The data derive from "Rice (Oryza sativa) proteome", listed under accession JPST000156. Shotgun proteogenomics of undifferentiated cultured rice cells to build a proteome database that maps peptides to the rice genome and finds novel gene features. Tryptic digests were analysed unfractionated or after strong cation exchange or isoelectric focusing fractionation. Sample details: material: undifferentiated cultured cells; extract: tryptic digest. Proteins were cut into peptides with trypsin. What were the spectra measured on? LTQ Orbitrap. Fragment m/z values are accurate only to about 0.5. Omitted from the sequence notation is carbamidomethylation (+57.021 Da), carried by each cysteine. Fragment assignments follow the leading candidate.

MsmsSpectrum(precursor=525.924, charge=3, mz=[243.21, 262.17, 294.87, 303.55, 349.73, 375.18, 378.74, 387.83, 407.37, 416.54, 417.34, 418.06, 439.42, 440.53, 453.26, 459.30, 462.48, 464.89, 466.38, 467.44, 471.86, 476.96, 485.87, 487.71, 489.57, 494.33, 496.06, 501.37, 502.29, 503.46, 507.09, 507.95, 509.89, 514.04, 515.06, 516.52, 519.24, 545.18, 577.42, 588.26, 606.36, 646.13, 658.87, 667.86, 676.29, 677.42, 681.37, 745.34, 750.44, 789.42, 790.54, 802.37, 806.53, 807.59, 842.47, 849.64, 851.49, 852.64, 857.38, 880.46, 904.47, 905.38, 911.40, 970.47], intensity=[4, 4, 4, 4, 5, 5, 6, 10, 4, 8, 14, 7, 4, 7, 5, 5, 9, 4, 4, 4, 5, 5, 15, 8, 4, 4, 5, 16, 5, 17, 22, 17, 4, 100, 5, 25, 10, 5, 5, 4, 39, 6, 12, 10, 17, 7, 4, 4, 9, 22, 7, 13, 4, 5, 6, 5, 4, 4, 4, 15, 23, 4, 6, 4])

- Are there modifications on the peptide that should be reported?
  No modifications to list.

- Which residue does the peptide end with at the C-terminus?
  R, arginine.

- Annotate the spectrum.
  387.83 is y_7(2+), 462.48 is y_3, 485.87 is b_9(2+), 501.37 is y_4-H2O, 519.24 is y_4, 606.36 is y_5, 658.87 is y_12-H2O(2+), 667.86 is y_12(2+), 745.34 is b_6, 802.37 is b_7, 970.47 is b_9

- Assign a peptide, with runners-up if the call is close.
  LKLDCDGPASGTWR - 99%